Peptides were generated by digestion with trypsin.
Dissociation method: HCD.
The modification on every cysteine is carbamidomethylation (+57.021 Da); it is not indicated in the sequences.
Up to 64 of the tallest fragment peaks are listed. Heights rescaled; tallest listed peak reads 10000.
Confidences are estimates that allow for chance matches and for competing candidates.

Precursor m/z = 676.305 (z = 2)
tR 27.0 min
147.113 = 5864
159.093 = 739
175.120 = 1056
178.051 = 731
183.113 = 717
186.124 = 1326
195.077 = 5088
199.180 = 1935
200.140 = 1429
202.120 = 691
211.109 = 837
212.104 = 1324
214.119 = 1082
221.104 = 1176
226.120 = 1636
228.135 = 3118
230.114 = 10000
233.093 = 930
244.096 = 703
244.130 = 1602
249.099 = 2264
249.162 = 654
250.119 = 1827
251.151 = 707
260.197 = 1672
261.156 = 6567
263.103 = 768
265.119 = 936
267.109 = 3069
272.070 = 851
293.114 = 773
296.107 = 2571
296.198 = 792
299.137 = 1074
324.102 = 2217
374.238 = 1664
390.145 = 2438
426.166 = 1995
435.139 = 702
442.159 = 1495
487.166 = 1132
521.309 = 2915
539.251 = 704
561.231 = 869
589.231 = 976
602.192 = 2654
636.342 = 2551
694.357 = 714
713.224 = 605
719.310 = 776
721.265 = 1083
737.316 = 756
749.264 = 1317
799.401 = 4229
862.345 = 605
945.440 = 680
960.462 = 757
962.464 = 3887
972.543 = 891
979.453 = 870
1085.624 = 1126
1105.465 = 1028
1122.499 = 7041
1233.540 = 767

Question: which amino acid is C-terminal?
Lysine [K].

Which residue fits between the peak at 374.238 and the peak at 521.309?
The spacing comes out at 147.071. That corresponds to phenylalanine (F), residue mass 147.068.

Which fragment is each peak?
147.113: y1
200.140: internal-IN-CO
202.120: a2
212.104: b2-H2O
228.135: internal-IN
230.114: b2
244.130: y2-NH3
261.156: y2
263.103: internal-DF
296.107: internal-CY-CO
324.102: internal-CY
374.238: y3
390.145: b3
426.166: internal-YDF
442.159: internal-YYD
487.166: internal-CYY
521.309: y4
539.251: internal-YDFI
589.231: internal-YYDF
602.192: internal-CYYD
636.342: y5
799.401: y6
945.440: y7-NH3
962.464: y7
1105.465: y8-NH3
1122.499: y8

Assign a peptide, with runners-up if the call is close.
TQCYYDFINK
Estimated probability: 99%

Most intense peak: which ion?
Assignment for m/z 230.114: b2, i.e. the first 2 residues (TQ), charge 1+.